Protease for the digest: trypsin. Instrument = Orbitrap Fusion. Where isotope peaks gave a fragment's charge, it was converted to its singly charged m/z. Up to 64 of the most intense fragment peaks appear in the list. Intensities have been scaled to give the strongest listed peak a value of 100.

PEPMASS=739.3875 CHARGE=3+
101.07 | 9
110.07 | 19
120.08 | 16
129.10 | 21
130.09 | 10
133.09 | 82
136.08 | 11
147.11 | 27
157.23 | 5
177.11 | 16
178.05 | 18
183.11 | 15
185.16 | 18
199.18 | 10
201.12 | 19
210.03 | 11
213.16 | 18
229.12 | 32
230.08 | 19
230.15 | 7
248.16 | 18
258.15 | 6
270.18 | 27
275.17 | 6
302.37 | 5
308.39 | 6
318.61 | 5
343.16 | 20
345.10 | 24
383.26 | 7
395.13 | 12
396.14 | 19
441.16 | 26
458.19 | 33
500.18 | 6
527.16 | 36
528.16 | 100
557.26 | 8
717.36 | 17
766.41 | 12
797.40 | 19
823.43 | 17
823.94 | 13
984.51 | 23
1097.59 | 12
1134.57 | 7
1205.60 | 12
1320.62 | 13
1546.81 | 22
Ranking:
1) LDNDLVILDASHLFESSVTK	0.99
Modified residues: none
Mass error: +1.6 ppm
Cleavages seen: 11 of 19
Observed mass: 2215.141 Da
Stretches of unproven order: L1-D2, L5-V6, S11-L13, F14-V18
Ions assigned:
m/z 147.11: y1
m/z 248.16: y2
m/z 797.40: y7
m/z 1134.57: y10
m/z 1205.60: y11
m/z 1320.62: y12
m/z 717.36: y13++
m/z 1546.81: y14
m/z 229.12: b2
m/z 343.16: b3
m/z 458.19: b4
m/z 129.10: y1-H2O
m/z 130.09: y1-NH3
m/z 230.15: y2-H2O
m/z 441.16: b4-NH3
m/z 766.41: b7-NH3
m/z 201.12: a2
m/z 345.10: internal DND
m/z 110.07: H immonium
m/z 120.08: F immonium